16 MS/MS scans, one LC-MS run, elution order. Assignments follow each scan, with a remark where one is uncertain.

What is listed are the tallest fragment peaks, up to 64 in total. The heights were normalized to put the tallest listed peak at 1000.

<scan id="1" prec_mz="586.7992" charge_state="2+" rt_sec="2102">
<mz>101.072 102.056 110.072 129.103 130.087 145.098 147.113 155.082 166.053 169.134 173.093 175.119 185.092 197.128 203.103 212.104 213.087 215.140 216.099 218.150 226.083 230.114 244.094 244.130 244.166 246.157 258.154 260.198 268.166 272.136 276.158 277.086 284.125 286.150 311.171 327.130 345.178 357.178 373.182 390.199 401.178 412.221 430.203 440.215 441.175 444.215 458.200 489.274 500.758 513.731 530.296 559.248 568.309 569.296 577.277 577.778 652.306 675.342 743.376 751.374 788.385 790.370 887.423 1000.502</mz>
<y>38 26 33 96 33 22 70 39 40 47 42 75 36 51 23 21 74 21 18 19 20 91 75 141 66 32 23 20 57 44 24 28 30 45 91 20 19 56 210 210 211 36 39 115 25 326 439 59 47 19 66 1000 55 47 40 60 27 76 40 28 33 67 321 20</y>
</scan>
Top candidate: ATLPDADK[Carbamidomethyl]ER
Estimated probability: 0.70
Alternative assignments: -
Measured neutral mass: 1171.584 Da
Peak labels:
  102.056 imm. E
  145.098 a(2)+
  155.082 b(2)-H2O+
  173.093 b(2)+
  175.119 y(1)+
  268.166 b(3)-H2O+
  284.125 internal PDA
  286.150 y(2)-H2O+
  444.215 y(7)++
  489.274 y(3)+
  500.758 y(8)++
  569.296 b(6)+
  675.342 y(5)+
  790.370 y(6)+
  887.423 y(7)+
  1000.502 y(8)+

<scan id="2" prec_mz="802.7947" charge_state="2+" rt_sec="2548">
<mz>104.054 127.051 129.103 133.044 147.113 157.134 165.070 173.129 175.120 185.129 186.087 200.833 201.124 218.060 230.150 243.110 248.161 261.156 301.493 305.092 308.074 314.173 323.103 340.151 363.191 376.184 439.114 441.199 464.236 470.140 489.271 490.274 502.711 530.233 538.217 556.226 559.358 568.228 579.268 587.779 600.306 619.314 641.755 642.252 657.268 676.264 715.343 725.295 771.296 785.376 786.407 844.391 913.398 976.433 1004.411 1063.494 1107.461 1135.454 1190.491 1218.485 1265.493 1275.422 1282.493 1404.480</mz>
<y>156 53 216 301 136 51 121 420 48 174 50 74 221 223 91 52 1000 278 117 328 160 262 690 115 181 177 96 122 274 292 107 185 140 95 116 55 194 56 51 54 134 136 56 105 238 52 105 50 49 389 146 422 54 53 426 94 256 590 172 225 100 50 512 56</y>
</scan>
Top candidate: SLENRDEC[Carbamidomethyl]MM[Oxidation]C[Carbamidomethyl]GS
Estimated probability: 0.99
Alternative assignments: -
Mods: carbamidomethylation on C8, oxidation on M10 and carbamidomethylation on C11; Bond coverage: 8 of 12; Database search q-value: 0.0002; Measured neutral mass: 1603.575 Da; Termini: one end was not made by the enzyme; Residues the ladder does not order: S1-L2, N4-R5, C11-S13
Peak labels:
  104.054 imm. M
  133.044 imm. C(cam)
  173.129 a(2)+
  201.124 b(2)+
  305.092 y(3)-H2O+
  323.103 y(3)+
  439.114 internal C[Carbamidomethyl]MM[Oxidation]
  470.140 y(4)+
  502.711 b(8)++
  568.228 b(9)++
  600.306 b(5)+
  641.755 b(10)++
  715.343 b(6)+
  844.391 b(7)+
  1004.411 b(8)+
  1107.461 a(9)+
  1135.454 b(9)+
  1218.485 b(10)-CH4SO+
  1275.422 y(10)+
  1282.493 b(10)+
  1404.480 y(11)+

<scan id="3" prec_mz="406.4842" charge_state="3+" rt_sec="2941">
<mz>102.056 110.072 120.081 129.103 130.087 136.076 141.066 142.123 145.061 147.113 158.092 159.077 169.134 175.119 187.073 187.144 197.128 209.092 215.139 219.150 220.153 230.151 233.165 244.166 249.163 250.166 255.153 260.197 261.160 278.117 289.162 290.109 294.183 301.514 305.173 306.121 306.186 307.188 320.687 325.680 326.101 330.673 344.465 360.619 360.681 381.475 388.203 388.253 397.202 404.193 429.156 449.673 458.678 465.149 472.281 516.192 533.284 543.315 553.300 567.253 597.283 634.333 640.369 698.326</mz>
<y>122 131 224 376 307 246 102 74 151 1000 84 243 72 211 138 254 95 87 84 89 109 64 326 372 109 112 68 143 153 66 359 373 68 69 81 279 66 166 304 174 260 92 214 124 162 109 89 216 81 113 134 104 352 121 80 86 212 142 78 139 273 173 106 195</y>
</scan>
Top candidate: GEDPVDYDGGR + a calcium ion in place of two protons (+37.947 Da) (site open)
Estimated probability: 0.90
Alternative assignments: -
Species: Gallus gallus; Measured neutral mass: 1216.431 Da
Peak labels:
  102.056 imm. E
  136.076 imm. Y
  158.092 y(1)-NH3+
  159.077 a(2)+
  175.119 y(1)+
  187.073 b(2)+
  289.162 y(3)+
  306.121 y(8)+++
  344.465 y(9)+++
  360.619 y(6)++
  404.193 y(4)+
  449.673 y(8)-H2O++
  458.678 y(8)++
  516.192 y(9)++
  567.253 y(5)+

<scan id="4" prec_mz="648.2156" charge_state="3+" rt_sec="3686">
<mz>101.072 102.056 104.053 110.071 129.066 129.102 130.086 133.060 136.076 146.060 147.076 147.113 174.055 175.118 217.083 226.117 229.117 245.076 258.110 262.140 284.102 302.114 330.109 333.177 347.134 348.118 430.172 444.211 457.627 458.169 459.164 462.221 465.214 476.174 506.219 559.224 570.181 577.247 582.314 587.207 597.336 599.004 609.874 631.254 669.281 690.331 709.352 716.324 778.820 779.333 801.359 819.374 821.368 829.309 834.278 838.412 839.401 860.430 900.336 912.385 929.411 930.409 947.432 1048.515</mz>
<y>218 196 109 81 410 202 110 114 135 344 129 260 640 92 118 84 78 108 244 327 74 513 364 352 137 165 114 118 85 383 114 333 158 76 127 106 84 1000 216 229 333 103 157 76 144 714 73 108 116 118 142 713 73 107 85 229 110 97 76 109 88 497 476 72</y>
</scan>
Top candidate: DC[Carbamidomethyl]DLQEDEAC[Carbamidomethyl]YNC[Carbamidomethyl]GR with a calcium ion in place of two protons (+37.947 Da) (unlocalised)
Estimated probability: 0.40
Alternative assignments: -
Measured neutral mass: 1941.625 Da
Peak labels:
  101.072 imm. Q
  102.056 imm. E
  136.076 imm. Y
  175.118 y(1)+
  506.219 y(4)+
  609.874 y(14)+++
  669.281 y(5)+
  829.309 y(6)+
  834.278 y(13)++
  900.336 y(7)+

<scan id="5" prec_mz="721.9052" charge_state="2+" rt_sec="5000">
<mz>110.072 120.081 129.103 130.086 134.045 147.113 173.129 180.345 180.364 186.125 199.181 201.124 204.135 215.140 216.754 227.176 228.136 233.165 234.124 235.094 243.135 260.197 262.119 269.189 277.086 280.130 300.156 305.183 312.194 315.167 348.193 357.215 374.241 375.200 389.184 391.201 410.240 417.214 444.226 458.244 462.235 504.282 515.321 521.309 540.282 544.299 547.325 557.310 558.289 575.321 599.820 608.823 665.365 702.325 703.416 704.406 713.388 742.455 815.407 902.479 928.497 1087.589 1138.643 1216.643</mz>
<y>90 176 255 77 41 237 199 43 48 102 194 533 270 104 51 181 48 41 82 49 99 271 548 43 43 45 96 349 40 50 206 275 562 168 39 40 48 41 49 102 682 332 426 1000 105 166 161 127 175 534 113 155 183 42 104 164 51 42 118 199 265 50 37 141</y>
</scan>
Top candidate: ILEK[Carbamidomethyl]C[Carbamidomethyl]NLPLTGK
Estimated probability: 0.90
Alternative assignments: -
Mods: carbamidomethylation on K4 and carbamidomethylation on C5; Bond coverage: 10 of 11; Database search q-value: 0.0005; Species: Gallus gallus; Measured neutral mass: 1441.796 Da; Residues the ladder does not order: P8-L9
Peak labels:
  129.103 y(1)-H2O+
  130.086 y(1)-NH3+
  147.113 y(1)+
  186.125 y(2)-H2O+
  199.181 a(2)+
  204.135 y(2)+
  227.176 b(2)+
  305.183 y(3)+
  312.194 internal PLT
  515.321 y(5)+
  544.299 y(9)++
  599.820 y(10)-H2O++
  608.823 y(10)++
  665.365 y(11)++
  713.388 precursor-NH3++
  742.455 y(7)+
  815.407 b(6)+
  902.479 y(8)+
  928.497 b(7)+
  1087.589 y(9)+
  1138.643 b(9)+
  1216.643 y(10)+

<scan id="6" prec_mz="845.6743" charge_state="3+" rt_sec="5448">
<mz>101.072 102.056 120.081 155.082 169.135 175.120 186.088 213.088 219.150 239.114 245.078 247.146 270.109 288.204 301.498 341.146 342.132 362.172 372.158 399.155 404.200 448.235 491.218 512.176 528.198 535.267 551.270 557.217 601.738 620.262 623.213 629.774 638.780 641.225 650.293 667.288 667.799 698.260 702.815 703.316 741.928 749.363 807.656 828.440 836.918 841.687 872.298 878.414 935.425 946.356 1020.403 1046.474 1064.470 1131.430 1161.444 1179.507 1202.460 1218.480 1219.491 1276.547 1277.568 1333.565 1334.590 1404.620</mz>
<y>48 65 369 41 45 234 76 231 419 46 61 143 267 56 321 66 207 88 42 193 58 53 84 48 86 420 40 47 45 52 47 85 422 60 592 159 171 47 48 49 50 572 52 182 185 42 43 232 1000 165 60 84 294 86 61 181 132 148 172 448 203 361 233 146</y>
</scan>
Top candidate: FVDEED[Dehydrated]GGDGQAGPDEGEVDSC[Carbamidomethyl]LR
Estimated probability: 0.40
Alternative assignments: FVDEEDGGD[Dehydrated]GQAGPDEGEVDSC[Carbamidomethyl]LR (0.40)
The fragments leave the site open.
Measured neutral mass: 2534.001 Da
Peak labels (best match):
  101.072 imm. Q
  102.056 imm. E
  120.081 imm. F
  155.082 internal GP
  175.120 y(1)+
  186.088 internal GQ
  213.088 internal PD
  219.150 a(2)+
  245.078 internal DE
  247.146 b(2)+
  270.109 internal GPD
  288.204 y(2)+
  341.146 internal AGPD
  342.132 internal PDE
  362.172 b(3)+
  399.155 internal GPDE
  448.235 y(3)+
  491.218 b(4)+
  528.198 internal PDEGE
  535.267 y(4)+
  620.262 b(5)+
  629.774 y(11)-H2O++
  638.780 y(11)++
  650.293 y(5)+
  667.288 y(12)++
  702.815 y(13)++
  703.316 y(13)++ 13C
  749.363 y(6)+
  878.414 y(7)+
  935.425 y(8)+
  946.356 b(9)+
  1046.474 y(9)-H2O+
  1064.470 y(9)+
  1131.430 b(11)+
  1179.507 y(10)+
  1202.460 b(12)+
  1276.547 y(11)+
  1333.565 y(12)+
  1404.620 y(13)+

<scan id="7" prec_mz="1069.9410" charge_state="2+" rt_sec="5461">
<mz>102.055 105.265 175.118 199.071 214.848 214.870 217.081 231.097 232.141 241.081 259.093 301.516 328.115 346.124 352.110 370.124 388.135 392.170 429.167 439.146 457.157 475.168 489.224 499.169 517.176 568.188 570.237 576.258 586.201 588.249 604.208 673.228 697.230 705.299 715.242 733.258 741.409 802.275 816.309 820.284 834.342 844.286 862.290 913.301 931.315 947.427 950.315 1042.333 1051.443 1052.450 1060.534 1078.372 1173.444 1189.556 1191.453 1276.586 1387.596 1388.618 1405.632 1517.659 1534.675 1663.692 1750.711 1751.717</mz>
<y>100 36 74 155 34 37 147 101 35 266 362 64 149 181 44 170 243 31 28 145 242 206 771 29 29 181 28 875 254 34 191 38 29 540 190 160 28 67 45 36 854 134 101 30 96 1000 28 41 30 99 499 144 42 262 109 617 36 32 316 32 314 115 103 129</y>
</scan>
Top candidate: EEESEEESEILEESPC[Carbamidomethyl]GR at M+1
Estimated probability: 0.99
Alternative assignments: -
Mods: carbamidomethylation on C16; Bond coverage: 16 of 17; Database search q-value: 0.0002; Species: Gallus gallus; Measured neutral mass: 2137.867 Da (M+1 peak); Residues the ladder does not order: none
Peak labels:
  102.055 a(1)+
  175.118 y(1)+
  199.071 internal ES-H2O
  217.081 internal ES
  231.097 a(2)+
  232.141 y(2)+
  241.081 b(2)-H2O+
  259.093 b(2)+
  328.115 internal EES-H2O
  346.124 internal EES
  370.124 b(3)-H2O+
  388.135 b(3)+
  392.170 y(3)+
  457.157 b(4)-H2O+
  475.168 b(4)+
  489.224 y(4)+
  576.258 y(5)+
  586.201 b(5)-H2O+
  604.208 b(5)+
  705.299 y(6)+
  715.242 b(6)-H2O+
  733.258 b(6)+
  834.342 y(7)+
  844.286 b(7)-H2O+
  862.290 b(7)+
  931.315 b(8)-H2O+
  947.427 y(8)+
  1078.372 b(9)+
  1173.444 b(10)-H2O+
  1189.556 y(10)+
  1191.453 b(10)+
  1276.586 y(11)+
  1387.596 y(12)-H2O+
  1388.618 y(12)-NH3+
  1405.632 y(12)+
  1517.659 y(13)-NH3+
  1534.675 y(13)+
  1663.692 y(14)+

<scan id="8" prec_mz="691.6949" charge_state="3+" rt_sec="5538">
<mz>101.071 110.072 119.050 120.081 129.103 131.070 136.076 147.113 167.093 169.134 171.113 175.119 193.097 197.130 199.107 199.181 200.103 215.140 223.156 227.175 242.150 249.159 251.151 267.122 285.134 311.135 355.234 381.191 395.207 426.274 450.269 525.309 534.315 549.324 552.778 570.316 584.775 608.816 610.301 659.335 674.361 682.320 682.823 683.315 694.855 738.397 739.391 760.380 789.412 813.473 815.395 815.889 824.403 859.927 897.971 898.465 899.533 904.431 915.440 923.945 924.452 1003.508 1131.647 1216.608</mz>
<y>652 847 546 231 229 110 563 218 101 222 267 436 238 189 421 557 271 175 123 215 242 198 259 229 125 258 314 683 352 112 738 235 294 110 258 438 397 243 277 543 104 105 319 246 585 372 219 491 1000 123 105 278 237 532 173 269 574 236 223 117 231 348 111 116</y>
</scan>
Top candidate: LLQAQMATGGVVDPVHSH[Carbamidomethyl]R
Estimated probability: 0.35
Alternative assignments: LLQAQMATGGVVDPVH[Carbamidomethyl]SHR (0.35)
The fragments leave the site open.
Measured neutral mass: 2072.063 Da
Peak labels (best match):
  101.071 imm. Q
  110.072 imm. H
  169.134 internal PV-CO
  175.119 y(1)+
  197.130 internal PV
  199.181 a(2)+
  200.103 internal QA
  227.175 b(2)+
  242.150 internal LQ
  355.234 b(3)+
  395.207 y(6)++
  426.274 b(4)+
  608.816 y(11)++
  659.335 y(12)++
  674.361 y(5)-H2O+
  694.855 y(13)++
  738.397 b(7)-H2O+
  739.391 b(7)-NH3+
  760.380 y(14)++
  789.412 y(6)+
  815.395 y(15)-H2O++
  815.889 y(15)-NH3++
  824.403 y(15)++
  859.927 y(16)++
  904.431 y(7)+
  915.440 y(17)-NH3++
  923.945 y(17)++
  924.452 y(17)++ 13C
  1003.508 y(8)+
  1216.608 y(11)+

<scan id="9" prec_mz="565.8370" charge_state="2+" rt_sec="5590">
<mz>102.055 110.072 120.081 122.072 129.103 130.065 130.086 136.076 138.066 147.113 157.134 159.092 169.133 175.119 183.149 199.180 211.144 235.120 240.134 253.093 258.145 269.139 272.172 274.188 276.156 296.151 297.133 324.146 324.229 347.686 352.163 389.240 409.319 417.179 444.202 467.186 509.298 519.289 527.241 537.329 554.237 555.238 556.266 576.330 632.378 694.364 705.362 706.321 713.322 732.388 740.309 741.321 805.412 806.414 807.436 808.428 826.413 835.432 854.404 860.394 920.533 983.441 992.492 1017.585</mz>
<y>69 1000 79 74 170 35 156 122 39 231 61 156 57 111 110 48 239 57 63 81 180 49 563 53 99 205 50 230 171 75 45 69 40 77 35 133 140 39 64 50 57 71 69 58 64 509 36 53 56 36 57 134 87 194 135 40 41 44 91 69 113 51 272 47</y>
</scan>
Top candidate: LPLLPH[Carbamidomethyl]EVR
Estimated probability: 0.60
Alternative assignments: LPLLPHE[Carbamidomethyl]VR (0.15)
The fragments leave the site open.
Measured neutral mass: 1129.659 Da
Peak labels (best match):
  102.055 imm. E
  110.072 imm. H
  175.119 y(1)+
  183.149 a(2)+
  211.144 b(2)+
  274.188 y(2)+
  324.229 b(3)+
  347.686 y(5)++
  509.298 y(8)++
  694.364 y(5)+
  920.533 y(7)+
  1017.585 y(8)+

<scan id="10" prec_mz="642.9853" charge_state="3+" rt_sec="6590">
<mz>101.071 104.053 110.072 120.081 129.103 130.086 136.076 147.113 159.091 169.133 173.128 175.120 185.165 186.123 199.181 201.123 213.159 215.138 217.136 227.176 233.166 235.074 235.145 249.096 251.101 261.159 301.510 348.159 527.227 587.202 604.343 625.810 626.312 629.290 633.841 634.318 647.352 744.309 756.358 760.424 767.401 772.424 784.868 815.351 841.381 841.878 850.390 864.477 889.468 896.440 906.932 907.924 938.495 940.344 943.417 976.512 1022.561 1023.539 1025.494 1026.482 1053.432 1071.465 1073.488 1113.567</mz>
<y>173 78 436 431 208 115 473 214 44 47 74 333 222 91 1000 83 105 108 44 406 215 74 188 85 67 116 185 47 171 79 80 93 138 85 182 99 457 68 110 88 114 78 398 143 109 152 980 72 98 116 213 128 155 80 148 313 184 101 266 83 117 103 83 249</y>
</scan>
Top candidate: LLMGC[Carbamidomethyl]THHSEIPVFER at M+1
Estimated probability: 0.99
Alternative assignments: -
Mods: carbamidomethylation on C5; Bond coverage: 8 of 15; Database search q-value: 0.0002; Species: Gallus gallus; Measured neutral mass: 1925.934 Da (M+1 peak); Residues the ladder does not order: C5-H7, S9-I11, P12-E15
Peak labels:
  104.053 imm. M
  110.072 imm. H
  120.081 imm. F
  175.120 y(1)+
  199.181 a(2)+
  227.176 b(2)+
  647.352 y(5)+
  756.358 y(12)++
  784.868 y(13)++
  841.381 y(14)-H2O++
  841.878 y(14)-NH3++
  850.390 y(14)++
  906.932 y(15)++
  976.512 y(8)+
  1113.567 y(9)+

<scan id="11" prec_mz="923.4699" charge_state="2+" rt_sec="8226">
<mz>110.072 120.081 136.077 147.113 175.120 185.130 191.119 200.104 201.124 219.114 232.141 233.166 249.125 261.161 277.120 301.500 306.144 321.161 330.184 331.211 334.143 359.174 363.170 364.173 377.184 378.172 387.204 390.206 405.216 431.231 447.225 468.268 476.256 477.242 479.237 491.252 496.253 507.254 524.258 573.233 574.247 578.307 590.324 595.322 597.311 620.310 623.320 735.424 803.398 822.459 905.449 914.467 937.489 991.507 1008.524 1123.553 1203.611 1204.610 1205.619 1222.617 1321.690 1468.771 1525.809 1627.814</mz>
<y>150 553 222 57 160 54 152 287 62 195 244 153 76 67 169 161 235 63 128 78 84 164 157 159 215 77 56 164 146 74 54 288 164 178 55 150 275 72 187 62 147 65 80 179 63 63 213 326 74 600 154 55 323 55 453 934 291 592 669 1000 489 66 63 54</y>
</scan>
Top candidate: AFTGFVVDADSPGIHVGR at M+1
Estimated probability: 0.99
Alternative assignments: -
Mods: none; Bond coverage: 13 of 17; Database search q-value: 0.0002; Species: Gallus gallus; Measured neutral mass: 1844.925 Da (M+1 peak); Residues the ladder does not order: A1-F2, T3-G4, P12-I14
Peak labels:
  110.072 imm. H
  120.081 imm. F
  175.120 y(1)+
  191.119 a(2)+
  219.114 b(2)+
  232.141 y(2)+
  249.125 internal FT
  306.144 internal FTG
  331.211 y(3)+
  359.174 b(4)-H2O+
  377.184 b(4)+
  405.216 internal TGFV
  468.268 y(4)+
  496.253 y(10)-NH3++
  524.258 b(5)+
  595.322 a(6)+
  623.320 b(6)+
  735.424 y(7)+
  822.459 y(8)+
  914.467 precursor-NH3++
  937.489 y(9)+
  991.507 y(10)-NH3+
  1008.524 y(10)+
  1123.553 y(11)+
  1204.610 y(12)-H2O+
  1205.619 y(12)-H2O+ 13C
  1222.617 y(12)+
  1321.690 y(13)+
  1468.771 y(14)+

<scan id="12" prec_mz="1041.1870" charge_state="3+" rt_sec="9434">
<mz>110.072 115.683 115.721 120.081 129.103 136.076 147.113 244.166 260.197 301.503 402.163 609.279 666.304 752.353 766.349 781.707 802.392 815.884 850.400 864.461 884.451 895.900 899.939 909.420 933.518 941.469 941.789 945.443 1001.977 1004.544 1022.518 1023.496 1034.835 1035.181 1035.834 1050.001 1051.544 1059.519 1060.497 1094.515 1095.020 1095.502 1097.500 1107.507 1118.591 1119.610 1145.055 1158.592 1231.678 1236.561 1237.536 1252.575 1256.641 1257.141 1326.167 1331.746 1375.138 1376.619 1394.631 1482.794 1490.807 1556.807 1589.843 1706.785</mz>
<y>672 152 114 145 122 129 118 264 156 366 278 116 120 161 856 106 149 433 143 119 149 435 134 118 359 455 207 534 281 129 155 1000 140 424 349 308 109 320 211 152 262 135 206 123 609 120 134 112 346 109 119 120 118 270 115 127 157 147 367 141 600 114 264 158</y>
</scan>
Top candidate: LWGDHGQEALESAHVC[Carbamidomethyl]VINATATGTEILK at M+1
Estimated probability: 0.99
Alternative assignments: -
Mods: carbamidomethylation on C16; Bond coverage: 15 of 28; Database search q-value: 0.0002; Measured neutral mass: 3120.539 Da (M+1 peak); Residues the ladder does not order: L1-H5, Q7-L10, S12-A13, A22-I27
Peak labels:
  110.072 imm. H
  129.103 y(1)-H2O+
  147.113 y(1)+
  260.197 y(2)+
  609.279 b(5)+
  666.304 b(6)+
  766.349 b(14)++
  815.884 b(15)++
  895.900 b(16)++
  933.518 y(9)+
  945.443 b(17)++
  1001.977 b(18)++
  1004.544 y(10)+
  1034.835 precursor-H2O+++
  1035.181 precursor-NH3+++
  1050.001 b(19)-H2O++
  1094.515 b(20)++
  1095.020 b(20)++ 13C
  1107.507 b(10)+
  1118.591 y(11)+
  1145.055 b(21)++
  1231.678 y(12)+
  1236.561 b(11)+
  1256.641 y(24)++
  1257.141 y(24)++ 13C
  1376.619 b(13)-H2O+
  1394.631 b(13)+
  1490.807 y(14)+
  1589.843 y(15)+

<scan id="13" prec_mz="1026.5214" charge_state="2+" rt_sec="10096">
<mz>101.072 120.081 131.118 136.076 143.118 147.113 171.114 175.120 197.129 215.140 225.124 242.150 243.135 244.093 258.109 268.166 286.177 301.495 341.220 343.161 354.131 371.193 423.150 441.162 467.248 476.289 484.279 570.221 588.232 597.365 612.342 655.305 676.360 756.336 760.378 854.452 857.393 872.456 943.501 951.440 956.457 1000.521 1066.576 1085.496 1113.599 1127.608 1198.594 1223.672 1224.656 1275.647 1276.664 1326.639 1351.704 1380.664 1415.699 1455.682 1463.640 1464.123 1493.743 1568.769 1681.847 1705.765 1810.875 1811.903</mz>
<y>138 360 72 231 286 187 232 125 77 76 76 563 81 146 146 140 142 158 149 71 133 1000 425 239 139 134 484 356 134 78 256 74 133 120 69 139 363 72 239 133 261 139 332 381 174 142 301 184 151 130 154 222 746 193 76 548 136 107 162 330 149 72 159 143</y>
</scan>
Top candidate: IQEIIEQLEVTTSEYEK
Estimated probability: 0.65
Alternative assignments: IQEIIEQLDITTSEYEK (0.35)
More than one sequence is compatible with the scan.
Measured neutral mass: 2051.028 Da
Peak labels (best match):
  101.072 imm. Q
  136.076 imm. Y
  147.113 y(1)+
  215.140 internal EI-CO
  225.124 b(2)-NH3+
  242.150 b(2)+
  243.135 internal EI
  258.109 internal QE
  371.193 b(3)+
  467.248 b(4)-NH3+
  484.279 b(4)+
  597.365 b(5)+
  655.305 y(5)+
  756.336 y(6)+
  854.452 b(7)+
  857.393 y(7)+
  956.457 y(8)+
  1085.496 y(9)+
  1198.594 y(10)+
  1326.639 y(11)+
  1455.682 y(12)+
  1568.769 y(13)+
  1681.847 y(14)+
  1810.875 y(15)+

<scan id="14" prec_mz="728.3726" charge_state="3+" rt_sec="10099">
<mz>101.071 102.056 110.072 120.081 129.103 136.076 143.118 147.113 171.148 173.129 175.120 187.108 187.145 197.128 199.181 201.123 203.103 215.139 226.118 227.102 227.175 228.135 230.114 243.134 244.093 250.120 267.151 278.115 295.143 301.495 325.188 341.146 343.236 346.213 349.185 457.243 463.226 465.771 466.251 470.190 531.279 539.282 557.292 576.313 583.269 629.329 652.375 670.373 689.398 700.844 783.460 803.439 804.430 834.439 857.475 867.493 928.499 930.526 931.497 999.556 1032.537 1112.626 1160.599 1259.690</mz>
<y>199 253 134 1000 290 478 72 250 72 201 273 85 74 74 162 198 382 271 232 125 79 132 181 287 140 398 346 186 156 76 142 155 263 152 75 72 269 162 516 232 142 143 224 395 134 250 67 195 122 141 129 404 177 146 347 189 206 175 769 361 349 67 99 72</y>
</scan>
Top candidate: NYTSVETLEITQNLINSSR at M+1
Estimated probability: 0.99
Alternative assignments: -
Mods: none; Bond coverage: 9 of 18; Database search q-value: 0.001; Species: Gallus gallus; Measured neutral mass: 2182.096 Da (M+1 peak); Residues the ladder does not order: N1-Y2, T3-I10
Peak labels:
  101.071 imm. Q
  102.056 imm. E
  136.076 imm. Y
  175.120 y(1)+
  250.120 a(2)+
  278.115 b(2)+
  349.185 y(3)+
  457.243 y(8)-H2O++
  463.226 y(4)+
  466.251 y(8)++
  576.313 y(5)+
  629.329 y(11)-NH3++
  689.398 y(6)+
  803.439 y(7)+
  931.497 y(8)+
  1032.537 y(9)+

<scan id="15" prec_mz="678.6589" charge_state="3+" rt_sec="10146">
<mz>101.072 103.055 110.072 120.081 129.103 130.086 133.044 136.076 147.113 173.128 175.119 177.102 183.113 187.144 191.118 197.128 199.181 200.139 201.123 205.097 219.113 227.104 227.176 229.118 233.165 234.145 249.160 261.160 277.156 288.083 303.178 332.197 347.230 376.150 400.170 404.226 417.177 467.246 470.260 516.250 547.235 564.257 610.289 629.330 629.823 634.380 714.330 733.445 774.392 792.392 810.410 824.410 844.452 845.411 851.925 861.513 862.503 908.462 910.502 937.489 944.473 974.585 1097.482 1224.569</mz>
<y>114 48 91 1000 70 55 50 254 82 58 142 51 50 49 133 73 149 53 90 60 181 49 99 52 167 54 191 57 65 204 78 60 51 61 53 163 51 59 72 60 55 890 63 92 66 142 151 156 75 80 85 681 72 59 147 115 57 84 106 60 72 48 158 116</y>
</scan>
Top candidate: YIGFETVN[Deamidated]GDIFIC[Carbamidomethyl]TQR
Estimated probability: 0.90
Alternative assignments: -
Mods: deamidation on N8 and carbamidomethylation on C14; Bond coverage: 9 of 16; Species: Gallus gallus; Measured neutral mass: 2032.955 Da; Residues the ladder does not order: Y1-I2, G3-E5, T6-V7, N8-D10, F12-I13
Peak labels:
  101.072 imm. Q
  120.081 imm. F
  133.044 imm. C(cam)
  136.076 imm. Y
  173.128 internal TV-CO
  175.119 y(1)+
  177.102 internal GF-CO
  183.113 internal TV-H2O
  201.123 internal TV
  205.097 internal GF
  229.118 internal DI
  233.165 internal IF-CO
  249.160 a(2)+
  261.160 internal IF
  277.156 b(2)+
  288.083 internal N[Deamidated]GD
  303.178 y(2)+
  404.226 y(3)+
  547.235 y(4)-NH3+
  564.257 y(4)+
  610.289 b(5)+
  792.392 b(7)-H2O+
  810.410 b(7)+
  824.410 y(6)+
  937.489 y(7)+
  1097.482 b(10)+
  1224.569 y(10)+

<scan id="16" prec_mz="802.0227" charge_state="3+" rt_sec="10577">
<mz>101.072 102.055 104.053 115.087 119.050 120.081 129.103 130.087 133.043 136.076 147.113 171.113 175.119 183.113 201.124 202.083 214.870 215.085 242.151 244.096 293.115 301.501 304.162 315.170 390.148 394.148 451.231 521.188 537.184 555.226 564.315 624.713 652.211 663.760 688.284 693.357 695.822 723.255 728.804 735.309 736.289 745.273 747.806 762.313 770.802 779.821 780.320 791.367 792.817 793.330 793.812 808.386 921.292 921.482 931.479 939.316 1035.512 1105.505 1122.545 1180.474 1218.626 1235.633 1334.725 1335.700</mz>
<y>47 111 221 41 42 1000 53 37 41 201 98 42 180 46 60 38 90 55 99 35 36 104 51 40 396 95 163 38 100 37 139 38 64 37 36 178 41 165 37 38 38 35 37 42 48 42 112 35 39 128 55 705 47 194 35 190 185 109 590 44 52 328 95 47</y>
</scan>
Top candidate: C[Pyro-carbamidomethyl]VFM[Oxidation]DADTMVLSNIDELFER
Estimated probability: 0.70
Alternative assignments: -
Measured neutral mass: 2403.046 Da
Peak labels:
  102.055 imm. E
  104.053 imm. M
  120.081 imm. F
  175.119 y(1)+
  183.113 internal LS-H2O
  201.124 internal LS
  202.083 internal SN
  215.085 a(2)+
  304.162 y(2)+
  315.170 internal LSN
  390.148 b(3)+
  451.231 y(3)+
  537.184 b(4)+
  564.315 y(4)+
  652.211 b(5)+
  693.357 y(5)+
  723.255 b(6)+
  808.386 y(6)+
  939.316 b(8)+
  1035.512 y(8)+
  1122.545 y(9)+
  1235.633 y(10)+

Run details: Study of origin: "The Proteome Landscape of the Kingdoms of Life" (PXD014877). Conditions of this sample: organism: Gallus gallus; fraction: high-pH fraction 7. Enzymatic digestion was performed using trypsin. Data were collected with HCD fragmentation on Q Exactive.